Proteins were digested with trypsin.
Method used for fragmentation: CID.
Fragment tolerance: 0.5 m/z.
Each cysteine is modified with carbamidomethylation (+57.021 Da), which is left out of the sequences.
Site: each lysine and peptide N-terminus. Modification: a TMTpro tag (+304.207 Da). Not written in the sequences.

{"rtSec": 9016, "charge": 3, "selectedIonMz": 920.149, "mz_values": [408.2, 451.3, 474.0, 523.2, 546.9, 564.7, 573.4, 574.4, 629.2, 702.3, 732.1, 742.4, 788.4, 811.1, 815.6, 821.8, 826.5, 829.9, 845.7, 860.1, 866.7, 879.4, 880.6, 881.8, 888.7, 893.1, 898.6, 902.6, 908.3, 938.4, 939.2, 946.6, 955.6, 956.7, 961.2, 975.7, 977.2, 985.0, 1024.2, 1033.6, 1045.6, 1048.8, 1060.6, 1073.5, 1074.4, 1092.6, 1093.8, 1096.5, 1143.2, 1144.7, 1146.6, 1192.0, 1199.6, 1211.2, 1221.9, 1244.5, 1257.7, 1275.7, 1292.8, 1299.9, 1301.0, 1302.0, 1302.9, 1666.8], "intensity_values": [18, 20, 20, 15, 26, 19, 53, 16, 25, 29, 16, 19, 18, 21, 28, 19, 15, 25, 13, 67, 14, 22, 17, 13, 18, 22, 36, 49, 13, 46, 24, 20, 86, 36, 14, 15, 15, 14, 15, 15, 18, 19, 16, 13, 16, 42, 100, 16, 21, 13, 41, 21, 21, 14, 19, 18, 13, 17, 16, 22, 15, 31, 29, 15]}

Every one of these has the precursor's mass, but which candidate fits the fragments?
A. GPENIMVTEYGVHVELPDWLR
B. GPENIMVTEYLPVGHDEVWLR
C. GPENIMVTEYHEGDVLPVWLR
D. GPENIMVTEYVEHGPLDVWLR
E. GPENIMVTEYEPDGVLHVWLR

The answer is D.

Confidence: confident
Peaks accounted for: 573.4: y4; 898.6: y7; 955.6: y8; 1092.6: y9; 546.9: y9²⁺; 1221.9: y10; 742.4: y12²⁺; 702.3: b4; 815.6: b5; 946.6: b6; 1045.6: b7; 1146.6: b8; 1275.7: b9; 1666.8: b12; 902.6: b13²⁺; 1093.8: b17²⁺; 1143.2: b18²⁺; 1292.8: b20²⁺; 1257.7: b9-H2O; 408.2: y10³⁺ or b5²⁺; 574.4: y4 M+1; 956.7: y8 M+1